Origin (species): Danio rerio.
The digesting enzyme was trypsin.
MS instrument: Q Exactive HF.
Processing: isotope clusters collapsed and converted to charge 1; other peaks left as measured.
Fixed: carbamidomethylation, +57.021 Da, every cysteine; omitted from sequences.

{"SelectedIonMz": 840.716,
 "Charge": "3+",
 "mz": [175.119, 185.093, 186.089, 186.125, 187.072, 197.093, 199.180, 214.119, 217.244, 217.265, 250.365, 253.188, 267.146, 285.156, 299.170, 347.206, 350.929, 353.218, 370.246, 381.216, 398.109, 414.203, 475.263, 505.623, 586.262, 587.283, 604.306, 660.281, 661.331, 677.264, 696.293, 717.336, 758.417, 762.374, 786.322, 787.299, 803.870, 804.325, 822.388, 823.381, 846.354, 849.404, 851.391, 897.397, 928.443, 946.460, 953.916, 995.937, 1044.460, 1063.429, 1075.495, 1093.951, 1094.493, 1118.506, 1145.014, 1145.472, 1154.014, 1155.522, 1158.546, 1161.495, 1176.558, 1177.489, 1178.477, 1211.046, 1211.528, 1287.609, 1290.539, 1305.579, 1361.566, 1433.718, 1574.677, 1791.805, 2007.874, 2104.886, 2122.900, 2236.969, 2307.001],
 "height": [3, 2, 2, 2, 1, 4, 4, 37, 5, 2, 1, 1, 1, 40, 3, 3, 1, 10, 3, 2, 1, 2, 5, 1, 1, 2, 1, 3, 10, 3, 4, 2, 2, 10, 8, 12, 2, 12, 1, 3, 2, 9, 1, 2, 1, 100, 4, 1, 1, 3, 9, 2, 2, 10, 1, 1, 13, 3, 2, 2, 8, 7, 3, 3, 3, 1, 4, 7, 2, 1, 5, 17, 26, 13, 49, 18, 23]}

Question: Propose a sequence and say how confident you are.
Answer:
- VNALDTDGEGDKETEPSTGEQATR, 99%

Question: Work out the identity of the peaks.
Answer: [(175.12, "y1"), (185.09, "int. PS"), (186.09, "int. NA"), (186.13, "a2"), (187.07, "int. GE"), (197.09, "b2-NH3"), (214.12, "b2"), (267.15, "b3-H2O"), (285.16, "b3"), (299.17, "int. NAL"), (347.21, "y3"), (381.22, "b4-NH3"), (475.26, "y4"), (587.28, "y5-NH3"), (604.31, "y5"), (661.33, "y6"), (717.34, "y13 2+"), (762.37, "y7"), (849.40, "y8"), (897.40, "b9-H2O"), (928.44, "y9-H2O"), (946.46, "y9"), (953.92, "y18 2+"), (995.94, "y19-NH3 2+"), (1075.50, "y10"), (1118.51, "y21 2+"), (1145.01, "y22-H2O 2+"), (1154.01, "y22 2+"), (1158.55, "y11-H2O"), (1176.56, "y11"), (1211.05, "y23 2+"), (1305.58, "y12"), (1574.68, "b15"), (1791.81, "y17"), (2007.87, "y19"), (2104.89, "y20-H2O"), (2122.90, "y20"), (2307.00, "y22")]

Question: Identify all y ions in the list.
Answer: y1, y3, y4, y5, y6, y7, y8, y9, y10, y11, y12, y13, y17, y18, y19, y20, y21, y22 and y23.